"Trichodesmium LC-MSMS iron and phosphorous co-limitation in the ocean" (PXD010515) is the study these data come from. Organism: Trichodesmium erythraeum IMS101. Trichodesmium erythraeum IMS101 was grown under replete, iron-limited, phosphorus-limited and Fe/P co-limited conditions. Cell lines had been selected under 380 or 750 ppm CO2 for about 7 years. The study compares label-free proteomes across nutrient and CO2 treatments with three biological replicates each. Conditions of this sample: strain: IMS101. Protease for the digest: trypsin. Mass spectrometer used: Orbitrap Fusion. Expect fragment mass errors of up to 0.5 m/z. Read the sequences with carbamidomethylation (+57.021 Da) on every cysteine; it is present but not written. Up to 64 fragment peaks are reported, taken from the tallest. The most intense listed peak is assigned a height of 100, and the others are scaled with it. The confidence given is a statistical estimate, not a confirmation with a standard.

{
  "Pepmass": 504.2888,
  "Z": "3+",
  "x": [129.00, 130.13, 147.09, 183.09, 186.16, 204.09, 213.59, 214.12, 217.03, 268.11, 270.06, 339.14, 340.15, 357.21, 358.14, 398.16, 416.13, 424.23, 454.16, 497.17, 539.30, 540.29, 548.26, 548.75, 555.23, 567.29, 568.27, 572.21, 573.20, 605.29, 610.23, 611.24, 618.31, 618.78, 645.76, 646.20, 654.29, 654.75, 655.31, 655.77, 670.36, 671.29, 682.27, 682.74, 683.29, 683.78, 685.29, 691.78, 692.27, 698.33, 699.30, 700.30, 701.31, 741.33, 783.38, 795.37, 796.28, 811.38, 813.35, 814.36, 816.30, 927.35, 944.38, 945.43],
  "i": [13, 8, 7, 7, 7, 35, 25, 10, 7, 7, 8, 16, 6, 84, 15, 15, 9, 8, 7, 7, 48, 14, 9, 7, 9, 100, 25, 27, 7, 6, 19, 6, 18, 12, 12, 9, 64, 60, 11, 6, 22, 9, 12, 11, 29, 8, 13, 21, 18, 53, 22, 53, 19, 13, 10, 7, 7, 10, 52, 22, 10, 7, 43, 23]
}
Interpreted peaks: 147.09 -> y1, 204.09 -> y2, 416.13 -> y4, 572.21 -> y5, 700.30 -> y6, 813.35 -> y7, 944.38 -> y8, 270.06 -> b2, 357.21 -> b3, 454.16 -> b4, 567.29 -> b5, 698.33 -> b6, 811.38 -> b7, 548.26 -> b9²⁺, 654.29 -> b11²⁺, 682.74 -> b12²⁺, 186.16 -> y2-H2O, 555.23 -> y5-NH3, 795.37 -> y7-H2O, 339.14 -> b3-H2O, 129.00 -> y1-H2O or a1, 539.30 -> b9-H2O²⁺ or a5, 358.14 -> b3 iso1, 568.27 -> b5 iso1, 573.20 -> y5 iso1, 699.30 -> b6 iso1, 701.31 -> y6 iso1, 814.36 -> y7 iso1, 945.43 -> y8 iso1
Assignment: RISPIMIQRPDGK (99%)
Modifications: none
Chemical formula: C65H115N21O18S
Precursor mass error: -0.3 ppm
Explained intensity: 64%
From protein: Carboxysome assembly protein CcmM (Tery_3849, Q10XY3)
Observed mass: 1509.845 Da